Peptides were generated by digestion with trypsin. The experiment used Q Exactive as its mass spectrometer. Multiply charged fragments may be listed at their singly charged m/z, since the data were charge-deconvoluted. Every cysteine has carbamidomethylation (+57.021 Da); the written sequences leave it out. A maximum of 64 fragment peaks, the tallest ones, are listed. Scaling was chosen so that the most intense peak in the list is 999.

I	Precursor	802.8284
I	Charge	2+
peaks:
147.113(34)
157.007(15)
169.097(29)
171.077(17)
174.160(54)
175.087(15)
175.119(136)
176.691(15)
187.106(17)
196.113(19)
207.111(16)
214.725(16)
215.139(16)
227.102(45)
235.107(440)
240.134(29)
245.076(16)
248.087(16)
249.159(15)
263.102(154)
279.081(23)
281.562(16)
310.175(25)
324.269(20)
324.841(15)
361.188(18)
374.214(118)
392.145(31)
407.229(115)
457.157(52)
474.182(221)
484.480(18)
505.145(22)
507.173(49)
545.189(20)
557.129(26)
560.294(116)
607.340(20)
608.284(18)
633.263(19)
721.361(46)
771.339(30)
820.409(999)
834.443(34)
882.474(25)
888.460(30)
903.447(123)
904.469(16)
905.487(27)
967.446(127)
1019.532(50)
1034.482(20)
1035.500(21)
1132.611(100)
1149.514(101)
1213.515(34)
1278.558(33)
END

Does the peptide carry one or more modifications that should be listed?
Yep: oxidation on M6.

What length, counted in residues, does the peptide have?
It has 12 residues.

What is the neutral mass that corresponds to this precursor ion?
Take the m/z, subtract 1.00728, multiply what remains by 2, and you get 1603.642 Da.

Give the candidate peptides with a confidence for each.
{"DFEDMM[Oxidation]PYWAQR": "almost certain"}

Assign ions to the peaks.
175.119 y1, 235.107 a2, 245.076 int(ED), 263.102 b2, 279.081 int(MM[Oxidation]), 374.214 y3, 392.145 b3, 507.173 b4, 560.294 y4, 820.409 y6, 903.447 y7-CH4SO, 967.446 y7, 1034.482 y8-CH4SO, 1149.514 y9-CH4SO, 1213.515 y9, 1278.558 y10-CH4SO

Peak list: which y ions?
y1, y3, y4, y6, y7 and y9.

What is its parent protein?
Stress-induced protein 1 (sip-1, Q20363), residues 17 to 28.

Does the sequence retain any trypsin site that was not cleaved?
Zero.